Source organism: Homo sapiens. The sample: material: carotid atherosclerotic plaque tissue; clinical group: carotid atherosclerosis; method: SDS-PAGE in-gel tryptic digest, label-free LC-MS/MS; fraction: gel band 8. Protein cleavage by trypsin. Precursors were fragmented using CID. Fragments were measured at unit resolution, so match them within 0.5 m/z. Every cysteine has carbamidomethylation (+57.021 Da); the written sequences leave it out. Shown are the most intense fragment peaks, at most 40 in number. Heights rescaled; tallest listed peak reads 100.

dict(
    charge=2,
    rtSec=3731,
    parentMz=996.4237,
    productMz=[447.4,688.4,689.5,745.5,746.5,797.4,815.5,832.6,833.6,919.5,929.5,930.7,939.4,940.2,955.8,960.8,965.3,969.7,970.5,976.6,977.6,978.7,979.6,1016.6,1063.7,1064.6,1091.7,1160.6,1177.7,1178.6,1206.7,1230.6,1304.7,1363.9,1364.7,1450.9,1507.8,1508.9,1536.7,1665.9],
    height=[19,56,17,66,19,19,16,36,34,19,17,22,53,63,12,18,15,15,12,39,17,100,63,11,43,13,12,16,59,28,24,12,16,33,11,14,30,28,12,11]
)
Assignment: NPS(fo)SAGSWNSGSSGPGSTGNR
Reliability: toss-up
Other contenders: NPSS(fo)AGSWNSGSSGPGSTGNR, long shot; (fo)-NPSSAGSWNSGSSGPGSTGNR, long shot
The peaks do not settle the modification site.
Source protein: Fibrinogen alpha chain (FGA, P02671) | Residues: 288-308 | Protein's organism: Homo sapiens
Labelled peaks under the best match:
  447.4 y4
  688.4 y7
  689.5 y7 isotope
  745.5 y8
  746.5 y8 isotope
  797.4 b8-H2O
  815.5 b8
  832.6 y9
  919.5 y10
  929.5 b9
  930.7 y20-H2O++
  939.4 y20++
  976.6 y11
  977.6 y11 isotope
  1016.6 b10
  1063.7 y12
  1064.6 y12 isotope
  1160.6 b12
  1177.7 y13
  1178.6 y13 isotope
  1230.6 b13-NH3
  1304.7 b14
  1363.9 y14
  1364.7 y14 isotope
  1450.9 y15
  1507.8 y16
  1508.9 y16 isotope
  1665.9 y18